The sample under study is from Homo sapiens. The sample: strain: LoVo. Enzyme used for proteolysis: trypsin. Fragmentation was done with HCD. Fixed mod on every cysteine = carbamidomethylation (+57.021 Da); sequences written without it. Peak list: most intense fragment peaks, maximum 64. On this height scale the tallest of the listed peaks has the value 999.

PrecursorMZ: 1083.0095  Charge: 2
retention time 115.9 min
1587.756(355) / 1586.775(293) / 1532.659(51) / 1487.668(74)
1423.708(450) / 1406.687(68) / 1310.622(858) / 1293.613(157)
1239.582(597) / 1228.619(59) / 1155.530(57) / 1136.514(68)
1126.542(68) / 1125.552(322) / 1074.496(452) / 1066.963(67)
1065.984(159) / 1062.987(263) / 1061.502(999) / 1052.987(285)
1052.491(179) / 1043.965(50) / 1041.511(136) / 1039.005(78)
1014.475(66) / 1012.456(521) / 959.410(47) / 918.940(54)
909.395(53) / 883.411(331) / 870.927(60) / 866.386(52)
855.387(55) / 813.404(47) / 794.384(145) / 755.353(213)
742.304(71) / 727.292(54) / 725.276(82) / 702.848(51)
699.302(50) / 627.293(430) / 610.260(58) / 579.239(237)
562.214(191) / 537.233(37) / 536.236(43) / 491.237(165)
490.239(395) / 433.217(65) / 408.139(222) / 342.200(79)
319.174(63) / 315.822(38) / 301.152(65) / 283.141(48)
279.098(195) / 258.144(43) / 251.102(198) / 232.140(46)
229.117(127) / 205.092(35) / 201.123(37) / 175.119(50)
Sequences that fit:
* DYEK(carb)YLANIEQQHGNSGR: likely
* (carb)-DYEKYLANIEQQHGNSGR: long shot
The peaks do not settle the modification site.
Protein: Nuclear pore complex protein Nup50 (NUP50, Q9UKX7) | Location: 189-206 | Observed mass: 2164.004 Da
Identified fragments for the leading candidate: y1 at 175.12 | y2 at 232.14 | a2 at 251.10 | b2 at 279.10 | int EK(carb)-H2O at 283.14 | int EK(carb) at 301.15 | y3 at 319.17 | b3 at 408.14 | y4 at 433.22 | y5 at 490.24 | b4-NH3 at 562.21 | b4 at 579.24 | y6-NH3 at 610.26 | y6 at 627.29 | b5-NH3 at 725.28 | b5 at 742.30 | y7 at 755.35 | b6 at 855.39 | y8-NH3 at 866.39 | y15-NH3 2+ at 870.93 | y8 at 883.41 | b7-NH3 at 909.40 | y9 at 1012.46 | precursor-NH3 2+ at 1074.50 | y10 at 1125.55 | b9-NH3 at 1136.51 | y11 at 1239.58 | y12 at 1310.62 | y13-NH3 at 1406.69 | y13 at 1423.71 | y14 at 1586.78